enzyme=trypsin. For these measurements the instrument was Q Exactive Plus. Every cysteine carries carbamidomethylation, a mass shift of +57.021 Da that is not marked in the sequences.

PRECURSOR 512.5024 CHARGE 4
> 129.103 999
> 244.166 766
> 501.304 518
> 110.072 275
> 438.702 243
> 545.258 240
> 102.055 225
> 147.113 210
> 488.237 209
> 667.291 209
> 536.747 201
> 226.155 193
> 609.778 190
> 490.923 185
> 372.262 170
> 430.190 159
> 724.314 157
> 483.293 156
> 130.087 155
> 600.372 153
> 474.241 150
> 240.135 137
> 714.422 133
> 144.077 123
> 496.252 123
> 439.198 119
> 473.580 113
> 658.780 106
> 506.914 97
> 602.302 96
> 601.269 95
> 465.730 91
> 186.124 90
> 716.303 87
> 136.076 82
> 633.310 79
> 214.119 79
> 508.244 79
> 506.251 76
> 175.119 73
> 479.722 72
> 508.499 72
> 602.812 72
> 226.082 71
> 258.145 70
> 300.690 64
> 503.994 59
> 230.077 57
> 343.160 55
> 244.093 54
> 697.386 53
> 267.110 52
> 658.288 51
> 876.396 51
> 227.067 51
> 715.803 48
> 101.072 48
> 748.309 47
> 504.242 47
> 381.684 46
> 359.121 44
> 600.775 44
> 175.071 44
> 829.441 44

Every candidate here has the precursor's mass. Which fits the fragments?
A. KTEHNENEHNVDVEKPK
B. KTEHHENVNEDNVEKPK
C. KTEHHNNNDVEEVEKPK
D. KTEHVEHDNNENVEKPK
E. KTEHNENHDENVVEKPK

KTEHHENVNEDNVEKPK, listed as B. Compare the matched b and y ions: 8 for A, 18 for B, 9 for C, 10 for D and 8 for E.

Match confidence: 0.99
What each peak is:
102.055 imm(E)
110.072 imm(H)
129.103 y(1)-H2O
130.087 y(1)-NH3
147.113 y(1)
186.124 internal-NV-CO
214.119 internal-NV
226.082 internal-EN-H2O
226.155 y(2)-H2O
230.077 internal-DN
240.135 internal-EK-H2O
244.093 internal-EN
244.166 y(2)
258.145 internal-EK
267.110 internal-EH
300.690 y(5)++
343.160 internal-ENV
359.121 internal-NED
372.262 y(3)
381.684 b(6)++
430.190 b(7)-NH3++
438.702 b(7)++
479.722 b(8)-NH3++
483.293 y(4)-H2O
488.237 b(8)++
496.252 b(4)
501.304 y(4)
508.244 parent-NH3++++
508.499 parent-NH3++++ isotope
536.747 b(9)-NH3++
545.258 b(9)++
600.372 y(5)
600.775 b(10)-H2O++
601.269 b(10)-NH3++
609.778 b(10)++
633.310 b(5)
658.288 b(11)-H2O++
658.780 b(11)-NH3++
667.291 b(11)++
697.386 y(6)-NH3
714.422 y(6)
715.803 b(12)-NH3++
724.314 b(12)++
829.441 y(7)
876.396 b(7)